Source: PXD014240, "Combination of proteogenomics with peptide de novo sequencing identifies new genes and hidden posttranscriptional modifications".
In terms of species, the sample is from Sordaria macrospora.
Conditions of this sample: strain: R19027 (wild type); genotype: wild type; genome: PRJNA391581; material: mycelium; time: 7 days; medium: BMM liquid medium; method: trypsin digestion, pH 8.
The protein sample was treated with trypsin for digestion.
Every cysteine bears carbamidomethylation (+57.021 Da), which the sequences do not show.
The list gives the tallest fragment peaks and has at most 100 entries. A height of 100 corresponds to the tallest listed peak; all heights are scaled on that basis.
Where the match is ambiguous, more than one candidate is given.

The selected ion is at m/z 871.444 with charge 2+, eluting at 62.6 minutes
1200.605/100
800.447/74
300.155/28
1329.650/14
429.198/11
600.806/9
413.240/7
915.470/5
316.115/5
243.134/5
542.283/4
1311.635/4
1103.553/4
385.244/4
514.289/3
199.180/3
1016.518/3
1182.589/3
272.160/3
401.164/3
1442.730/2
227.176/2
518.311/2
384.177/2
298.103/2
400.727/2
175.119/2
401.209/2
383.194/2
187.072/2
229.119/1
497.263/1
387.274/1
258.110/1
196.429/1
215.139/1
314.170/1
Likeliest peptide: ADIIEPSTDPGQMLVR, almost certain
Chemical formula: C74H124N20O26S; Matched intensity: 91%; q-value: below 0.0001; Protein: Nuclear protein localization protein 4 (SMACR_04337, A0A8S9A514); Position in protein: 435-450; Species: Sordaria macrospora; Residues whose order the peaks leave open: A1-D2, P10-Q12, L14-V15
Explained peaks:
- y1 +R, 175.119
- y3 +LV, 387.274
- y4 +M, 518.311
- y7 +PGQ, 800.447
- y8 +D, 915.470
- y9 +T, 1016.518
- y10 +S, 1103.553
- y11 +P, 1200.605
- y11++, 600.806
- y12 +E, 1329.650
- y13 +I, 1442.730
- b2 +AD, 187.072
- b3 +I, 300.155
- b4 +I, 413.240
- b5 +E, 542.283
- y11-H2O, 1182.589
- y12-H2O, 1311.635
- a3, 272.160
- a4, 385.244
- a5, 514.289
- int. II-CO, 199.180
- int. IE-CO, 215.139
- int. II, 227.176
- int. DI, 229.119
- int. IE, 243.134
- int. PSTD, 401.164